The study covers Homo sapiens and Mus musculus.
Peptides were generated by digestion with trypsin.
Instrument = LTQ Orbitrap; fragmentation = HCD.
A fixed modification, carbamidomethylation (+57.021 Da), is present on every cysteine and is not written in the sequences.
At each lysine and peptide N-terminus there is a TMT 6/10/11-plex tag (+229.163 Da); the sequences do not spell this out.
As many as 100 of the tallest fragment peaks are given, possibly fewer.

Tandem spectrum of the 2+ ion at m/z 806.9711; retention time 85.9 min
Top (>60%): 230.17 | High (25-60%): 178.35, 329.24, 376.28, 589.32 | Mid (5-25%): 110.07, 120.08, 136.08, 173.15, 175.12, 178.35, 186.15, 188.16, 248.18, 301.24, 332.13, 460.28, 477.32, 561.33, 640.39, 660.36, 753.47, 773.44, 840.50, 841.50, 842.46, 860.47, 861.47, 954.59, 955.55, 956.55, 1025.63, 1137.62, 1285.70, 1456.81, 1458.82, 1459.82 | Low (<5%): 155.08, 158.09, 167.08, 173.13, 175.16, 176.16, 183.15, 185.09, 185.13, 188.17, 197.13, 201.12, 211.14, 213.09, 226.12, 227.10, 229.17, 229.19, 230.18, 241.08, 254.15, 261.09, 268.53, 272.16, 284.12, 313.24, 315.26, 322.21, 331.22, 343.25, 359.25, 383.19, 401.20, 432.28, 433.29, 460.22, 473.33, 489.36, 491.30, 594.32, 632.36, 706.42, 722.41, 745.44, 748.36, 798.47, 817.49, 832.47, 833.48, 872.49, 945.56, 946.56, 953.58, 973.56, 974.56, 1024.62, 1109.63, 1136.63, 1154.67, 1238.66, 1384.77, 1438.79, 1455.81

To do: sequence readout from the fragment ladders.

Precursor record: m/z 806.9711 | charge 2+ | neutral mass 1611.928 Da.

y series, read from the C-terminus, starting from water plus a proton (19.018):
y1 376.28: +357.26 = K(+229.16)
y2 477.32: +101.04 = T
y3 640.39: +163.07 = Y
y4 753.47: +113.08 = L/I
y5 840.50: +87.03 = S
y6 953.58: +113.08 = L/I
y7 1024.62: +71.04 = A
The last y ion falls 588.31 short of MH+, which corresponds to an unread stretch

The b series is read from the N-terminus and starts from a proton (1.007):
b1 329.24: +328.23 = V with the terminal +229.16
b2 460.28: +131.04 = M
b3 589.32: +129.04 = E
b4 660.36: +71.04 = A
b5 773.44: +113.08 = L/I
b6 860.47: +87.03 = S
b7 973.56: +113.09 = L/I
Step from the last b ion to MH+ less water: 621.36 = an unread stretch

We match the spectrum to VMEALSLYTK, calculated mass 1611.931 Da. The steps do not tell L from I, so the letters chosen there are not shown by the ladders.

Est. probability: 0.99
Interpreted peaks: 230.17 [whole tag], 329.24 [b1], 589.32 [b3], 376.28 [y1], 660.36 [b4], 301.24 [a1], 477.32 [y2], 861.47 [b6 iso1], 860.47 [b6], 460.28 [b2], 640.39 [y3], 773.44 [b5], 840.50 [y5], 842.46 [b6-H2O], 561.33 [a3], 332.13 [MEA internal], 136.08 [immonium Y], 955.55 [b7-H2O], 753.47 [y4], 632.36 [a4], 432.28 [a2], 745.44 [a5], 1024.62 [y7], 953.58 [y6], 261.09 [ME internal], 973.56 [b7], 201.12 [LS internal], 272.16 [ALS internal], 185.13 [AL internal], 254.15 [ALS-H2O internal], 832.47 [a6], 173.13 [LS-CO internal], 945.56 [a7], 359.25 [y1-NH3], 401.20 [EALS internal]